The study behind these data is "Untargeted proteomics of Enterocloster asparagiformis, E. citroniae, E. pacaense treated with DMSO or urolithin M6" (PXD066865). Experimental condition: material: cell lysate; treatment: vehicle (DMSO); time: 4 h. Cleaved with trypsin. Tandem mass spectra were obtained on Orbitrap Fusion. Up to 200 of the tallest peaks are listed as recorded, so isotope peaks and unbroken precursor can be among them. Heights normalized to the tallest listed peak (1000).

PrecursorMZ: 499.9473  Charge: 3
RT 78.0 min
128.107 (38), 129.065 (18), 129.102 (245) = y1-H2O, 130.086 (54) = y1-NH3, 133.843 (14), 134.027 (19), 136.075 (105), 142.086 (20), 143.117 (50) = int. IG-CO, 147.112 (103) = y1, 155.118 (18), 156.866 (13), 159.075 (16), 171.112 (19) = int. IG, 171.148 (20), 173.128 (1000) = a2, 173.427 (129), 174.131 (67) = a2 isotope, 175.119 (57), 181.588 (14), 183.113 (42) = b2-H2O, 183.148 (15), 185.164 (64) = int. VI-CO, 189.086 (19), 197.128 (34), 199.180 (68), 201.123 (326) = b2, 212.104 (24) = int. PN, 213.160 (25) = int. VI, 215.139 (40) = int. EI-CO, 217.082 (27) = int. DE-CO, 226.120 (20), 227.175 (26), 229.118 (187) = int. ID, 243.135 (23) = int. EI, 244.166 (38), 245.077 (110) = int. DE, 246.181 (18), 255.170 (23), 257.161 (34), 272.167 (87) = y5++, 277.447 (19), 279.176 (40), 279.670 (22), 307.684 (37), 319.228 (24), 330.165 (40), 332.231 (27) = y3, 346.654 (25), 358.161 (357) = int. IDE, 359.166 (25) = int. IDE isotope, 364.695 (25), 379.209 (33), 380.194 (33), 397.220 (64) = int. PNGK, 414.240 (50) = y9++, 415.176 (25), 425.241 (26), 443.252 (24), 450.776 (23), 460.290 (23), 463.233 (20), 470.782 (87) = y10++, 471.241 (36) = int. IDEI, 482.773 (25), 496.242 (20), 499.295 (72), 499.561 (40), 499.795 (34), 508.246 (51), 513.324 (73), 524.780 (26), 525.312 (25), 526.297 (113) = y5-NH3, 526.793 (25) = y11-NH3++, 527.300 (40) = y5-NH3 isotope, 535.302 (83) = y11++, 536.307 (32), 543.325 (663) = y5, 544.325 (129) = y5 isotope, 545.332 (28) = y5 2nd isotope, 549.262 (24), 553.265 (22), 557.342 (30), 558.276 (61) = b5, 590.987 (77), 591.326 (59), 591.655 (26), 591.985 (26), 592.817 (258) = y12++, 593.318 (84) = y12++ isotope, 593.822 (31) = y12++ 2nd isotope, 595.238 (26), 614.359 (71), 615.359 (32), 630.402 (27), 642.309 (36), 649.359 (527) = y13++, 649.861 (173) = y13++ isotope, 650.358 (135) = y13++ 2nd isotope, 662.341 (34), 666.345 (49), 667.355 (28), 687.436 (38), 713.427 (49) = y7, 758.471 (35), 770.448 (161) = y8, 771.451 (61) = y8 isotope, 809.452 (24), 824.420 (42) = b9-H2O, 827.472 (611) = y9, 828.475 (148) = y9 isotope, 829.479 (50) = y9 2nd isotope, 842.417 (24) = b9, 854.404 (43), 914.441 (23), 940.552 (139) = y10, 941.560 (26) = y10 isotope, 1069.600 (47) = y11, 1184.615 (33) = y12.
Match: TVIDEIGGGIPNGKK
Confidence: very strong
Modifications: none
Elemental formula: C65H112N18O22
Calculated mass: 1496.8199 Da
Share of listed intensity explained: 75%
Cleavages seen: 11 of 14
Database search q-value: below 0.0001
Residues the ladder does not order: T1-V2, P11-N12, G13-K14